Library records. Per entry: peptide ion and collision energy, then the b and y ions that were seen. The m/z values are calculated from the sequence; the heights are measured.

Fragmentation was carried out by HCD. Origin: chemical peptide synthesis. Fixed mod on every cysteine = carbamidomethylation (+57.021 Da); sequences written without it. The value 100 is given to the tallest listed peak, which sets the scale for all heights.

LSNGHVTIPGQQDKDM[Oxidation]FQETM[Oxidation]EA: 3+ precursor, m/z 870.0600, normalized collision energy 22
201.123 2.0 (b2)
219.098 23.0 (y2)
366.133 53.0 (y3)
460.253 1.0 (b9^2+)
467.181 46.0 (y4)
509.247 3.0 (b5)
552.793 6.0 (b11^2+)
596.223 18.0 (y5)
608.315 14.0 (b6)
616.823 7.0 (b12^2+)
709.363 13.0 (b7)
724.282 13.0 (y6)
738.384 5.0 (b14^2+)
795.897 10.0 (b15^2+)
822.447 98.0 (b8)
871.350 10.0 (y7)
893.867 43.0 (y15^2+)
942.949 41.0 (b17^2+)
976.521 5.0 (b10)
1006.978 67.0 (b18^2+)
1018.386 2.0 (y8)
1071.500 100.0 (b19^2+)
1104.580 11.0 (b11)
1122.024 51.0 (b20^2+)
1195.541 43.0 (b21^2+)
1232.638 4.0 (b12)
1347.665 3.0 (b13)
1376.534 2.0 (y11)

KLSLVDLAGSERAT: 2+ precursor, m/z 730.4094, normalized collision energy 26
120.066 8.0 (y1)
242.186 36.0 (b2)
329.218 9.0 (b3)
347.204 7.0 (y3)
442.302 25.0 (b4)
541.371 38.0 (b5)
563.278 10.0 (y5)
620.300 59.0 (y6)
635.362 25.0 (b12^2+)
656.398 35.0 (b6)
670.880 32.0 (b13^2+)
691.337 64.0 (y7)
769.482 19.0 (b7)
804.421 68.0 (y8)
840.519 26.0 (b8)
919.448 100.0 (y9)
1018.516 58.0 (y10)
1131.600 25.0 (y11)
1218.632 97.0 (y12)
1331.717 28.0 (y13)

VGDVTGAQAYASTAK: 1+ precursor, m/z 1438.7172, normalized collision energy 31
147.113 4.0 (y1)
218.150 9.0 (y2)
272.124 20.0 (b3)
319.198 13.0 (y3)
371.193 6.0 (b4)
406.230 38.0 (y4)
472.240 13.0 (b5)
477.267 58.0 (y5)
600.299 29.0 (b7)
640.330 99.0 (y6)
711.367 100.0 (y7)
728.357 39.0 (b8)
799.394 63.0 (b9)
839.426 54.0 (y8)
910.463 25.0 (y9)
962.458 36.0 (b10)
967.484 45.0 (y10)
1033.495 31.0 (b11)
1068.532 42.0 (y11)
1167.600 41.0 (y12)
1282.627 11.0 (y13)
1339.649 14.0 (y14)

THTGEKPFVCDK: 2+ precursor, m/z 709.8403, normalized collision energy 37
147.113 11.0 (y1)
239.114 100.0 (b2)
262.140 13.0 (y2)
340.162 12.0 (b3)
397.183 2.0 (b4)
422.170 30.0 (y3)
521.239 17.0 (y4)
526.226 5.0 (b5)
654.321 3.0 (b6)
659.316 3.0 (y11^2+)
668.307 5.0 (y5)
765.360 45.0 (y6)
893.455 10.0 (y7)
1079.519 10.0 (y9)
1180.567 18.0 (y10)

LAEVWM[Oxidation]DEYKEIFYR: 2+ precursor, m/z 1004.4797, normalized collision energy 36
175.119 25.0 (y1)
185.128 96.0 (b2)
314.171 100.0 (b3)
338.182 15.0 (y2)
413.239 14.0 (b4)
485.251 29.0 (y3)
598.335 34.0 (y4)
599.319 11.0 (b5)
631.806 5.0 (y9^2+)
705.324 8.0 (y10^2+)
705.816 4.0 (b11^2+)
727.377 36.0 (y5)
798.364 5.0 (y11^2+)
855.472 28.0 (y6)
1018.536 42.0 (y7)
1147.578 38.0 (y8)
1262.605 49.0 (y9)
1409.641 6.0 (y10)
1410.625 2.0 (b11)
1595.720 2.0 (y11)

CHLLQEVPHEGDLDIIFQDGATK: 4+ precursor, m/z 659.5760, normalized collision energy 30
147.113 6.0 (y1)
248.160 3.0 (y2)
298.097 15.0 (b2)
310.156 2.0 (y6^2+)
376.219 8.0 (y4)
383.690 9.0 (y7^2+)
411.181 14.0 (b3)
440.232 5.0 (y8^2+)
440.721 2.0 (b7^2+)
491.246 17.0 (y5)
524.265 7.0 (b4)
557.777 1.0 (b9^2+)
619.305 22.0 (y6)
650.809 2.0 (b11^2+)
652.324 2.0 (b5)
708.322 8.0 (b12^2+)
764.864 6.0 (b13^2+)
766.373 74.0 (y7)
781.366 7.0 (b6)
822.378 100.0 (b14^2+)
878.920 37.0 (b15^2+)
880.435 26.0 (b7)
935.462 7.0 (b16^2+)